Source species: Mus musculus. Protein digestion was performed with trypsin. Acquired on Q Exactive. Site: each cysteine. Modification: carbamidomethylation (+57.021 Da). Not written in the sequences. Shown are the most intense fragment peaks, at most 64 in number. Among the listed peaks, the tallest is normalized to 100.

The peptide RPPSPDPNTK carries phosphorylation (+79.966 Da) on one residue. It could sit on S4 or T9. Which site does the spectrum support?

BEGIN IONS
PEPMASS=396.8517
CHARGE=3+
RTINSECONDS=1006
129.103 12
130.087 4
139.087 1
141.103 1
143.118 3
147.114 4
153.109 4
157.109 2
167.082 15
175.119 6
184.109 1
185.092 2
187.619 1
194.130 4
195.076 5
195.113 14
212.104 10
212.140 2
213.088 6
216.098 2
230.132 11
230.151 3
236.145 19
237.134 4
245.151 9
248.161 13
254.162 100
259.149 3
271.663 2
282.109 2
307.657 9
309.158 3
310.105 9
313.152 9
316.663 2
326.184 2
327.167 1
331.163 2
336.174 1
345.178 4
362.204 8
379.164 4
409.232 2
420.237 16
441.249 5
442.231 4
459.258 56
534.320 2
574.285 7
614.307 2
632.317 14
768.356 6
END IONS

Supporting ion data: y4(2+) at 230.132, y2 at 248.161 and y4 at 459.258. Fit: S4, not T9. The modification is placed on S4, which gives RPPS(+79.97)PDPNTK.

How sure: firm, 99%
Labelled peaks: 129.103 y1-H2O | 130.087 y1-NH3 | 147.114 y1 | 184.109 internal-PN-CO | 185.092 internal-PD-CO | 195.113 internal-PP | 212.104 internal-PN | 213.088 internal-PD | 216.098 internal-NT | 230.132 y4(2+) | 230.151 y2-H2O | 237.134 b2-NH3 | 248.161 y2 | 254.162 b2 | 259.149 b5-H3PO4(2+) | 313.152 internal-PNT | 316.663 b6-H3PO4(2+) | 327.167 y6-H2O(2+) | 336.174 y6(2+) | 345.178 y3-NH3 | 362.204 y3 | 420.237 b4-H3PO4 | 441.249 y4-H2O | 442.231 y4-NH3 | 459.258 y4 | 574.285 y5 | 632.317 b6-H3PO4